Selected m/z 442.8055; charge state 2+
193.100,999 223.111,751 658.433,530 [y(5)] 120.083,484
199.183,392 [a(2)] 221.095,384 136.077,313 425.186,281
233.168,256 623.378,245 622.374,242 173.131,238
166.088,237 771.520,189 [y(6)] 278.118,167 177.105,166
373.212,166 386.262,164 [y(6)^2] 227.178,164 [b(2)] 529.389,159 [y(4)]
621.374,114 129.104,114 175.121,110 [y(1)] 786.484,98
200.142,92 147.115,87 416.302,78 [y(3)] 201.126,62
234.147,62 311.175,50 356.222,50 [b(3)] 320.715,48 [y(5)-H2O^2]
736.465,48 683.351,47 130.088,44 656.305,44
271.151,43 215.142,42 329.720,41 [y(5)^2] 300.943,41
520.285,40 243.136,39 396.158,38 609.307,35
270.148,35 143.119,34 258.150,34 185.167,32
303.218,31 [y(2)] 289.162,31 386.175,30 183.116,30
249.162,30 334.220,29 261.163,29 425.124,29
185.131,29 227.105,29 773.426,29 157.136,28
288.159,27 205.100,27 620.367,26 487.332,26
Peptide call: ILELLKR
Posterior probability: 0.40
Other candidates: ILEILKR, probability 0.40; LLELIKR, probability 0.20

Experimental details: Experimental condition: material: bacterial cells; medium: meat simulation medium; time: exponential growth phase. Proteins were subjected to digestion with trypsin. Mass spectrometer Q Exactive HF-X, fragmentation HCD.